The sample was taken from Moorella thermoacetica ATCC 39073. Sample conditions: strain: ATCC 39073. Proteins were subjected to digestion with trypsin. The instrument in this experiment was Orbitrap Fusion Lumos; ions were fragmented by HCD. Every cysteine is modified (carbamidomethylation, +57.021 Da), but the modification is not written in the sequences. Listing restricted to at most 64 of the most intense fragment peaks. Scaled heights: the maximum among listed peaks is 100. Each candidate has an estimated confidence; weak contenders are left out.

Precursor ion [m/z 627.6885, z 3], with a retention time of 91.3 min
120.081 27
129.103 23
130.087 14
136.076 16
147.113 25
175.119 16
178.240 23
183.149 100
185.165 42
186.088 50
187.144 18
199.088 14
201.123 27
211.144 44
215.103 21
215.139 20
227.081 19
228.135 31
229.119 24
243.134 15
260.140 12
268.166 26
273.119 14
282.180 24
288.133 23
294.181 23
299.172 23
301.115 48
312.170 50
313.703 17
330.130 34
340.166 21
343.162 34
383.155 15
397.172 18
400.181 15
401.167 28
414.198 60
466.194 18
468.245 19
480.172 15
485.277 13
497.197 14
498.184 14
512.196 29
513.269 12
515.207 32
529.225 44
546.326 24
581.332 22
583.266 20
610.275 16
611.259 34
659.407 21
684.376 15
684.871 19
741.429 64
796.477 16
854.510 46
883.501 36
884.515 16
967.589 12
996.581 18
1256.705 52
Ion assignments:
147.11: y1
546.33: y6
659.41: y7
796.48: y8
883.50: y9
996.58: y10
1256.71: y12
211.14: b2
282.18: b3
129.10: y1-H2O
130.09: y1-NH3
684.38: y13-H2O²⁺
684.87: y13-NH3²⁺
183.15: a2
136.08: imm Y
Call: PLATLEPYLSHLAAGSIK (confidence 0.99)
Chemical formula: C87H141N21O25; Theoretical neutral mass: 1880.0407 Da; Share of listed intensity explained: 26%; Bond coverage: 9 of 17; Organism: Moorella thermoacetica; Neutral mass: 1880.044 Da; Stretches of unproven order: P1-L2, T4-E6, P7-Y8, A13-I17